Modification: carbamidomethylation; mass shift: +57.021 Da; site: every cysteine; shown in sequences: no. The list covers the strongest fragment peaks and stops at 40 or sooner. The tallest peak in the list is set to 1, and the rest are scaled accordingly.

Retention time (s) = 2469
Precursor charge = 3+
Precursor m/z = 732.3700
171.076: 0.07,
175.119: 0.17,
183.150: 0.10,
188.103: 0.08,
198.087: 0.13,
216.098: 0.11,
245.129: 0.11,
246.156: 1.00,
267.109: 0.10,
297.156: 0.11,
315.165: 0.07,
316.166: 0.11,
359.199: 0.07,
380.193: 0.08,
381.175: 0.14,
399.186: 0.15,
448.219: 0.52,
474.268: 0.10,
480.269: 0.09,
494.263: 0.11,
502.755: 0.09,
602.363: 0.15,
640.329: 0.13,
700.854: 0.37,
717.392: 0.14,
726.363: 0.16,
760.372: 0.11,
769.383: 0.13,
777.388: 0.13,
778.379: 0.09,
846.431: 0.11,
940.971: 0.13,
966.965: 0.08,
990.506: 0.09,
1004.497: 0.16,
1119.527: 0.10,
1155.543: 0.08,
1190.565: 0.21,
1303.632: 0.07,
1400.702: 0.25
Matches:
  QSVTLEHPIADSAEDKLDAR (prob. 0.99)
Formula: C92H151N27O35; Calculated monoisotopic mass: 2194.0866 Da; Precursor error: +0.7 ppm; Intensity explained: 79%; Measured neutral mass: 2194.088 Da; Order not fixed by the main ion series: Q1-S2, T4-E6, P8-I9, S12-A13, L17-D18
Fragment annotation:
y1+ +R	175.119
y2+ +A	246.156
y4+ +LD	474.268
y5+ +K	602.363
y6+ +D	717.392
y6++	359.199
y7+ +E	846.431
y9+ +SA	1004.497
y9++	502.755
y10+ +D	1119.527
y11+ +A	1190.565
y13+ +PI	1400.702
y13++	700.854
y14++ +H	769.383
y17++ +TLE	940.971
y18++ +V	990.506
b2+ +QS	216.098
b3+ +V	315.165
y14-H2O++	760.372
b2-H2O+	198.087
b3-H2O+	297.156
b4-NH3+	399.186
b6-H2O+	640.329
b7-H2O+	777.388
b7-NH3+	778.379
b9-H2O++	494.263
b18-NH3++	966.965
a2+	188.103
precursor-H2O+++	726.363
int. EH	267.109
int. LEH	380.193

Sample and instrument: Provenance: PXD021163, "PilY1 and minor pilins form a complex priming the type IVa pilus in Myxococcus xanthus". The sample analysed here came from Myxococcus xanthus DK 1622. The sample: strain: DK1622 derivative. Protease: trypsin. Instrument of acquisition: Q Exactive.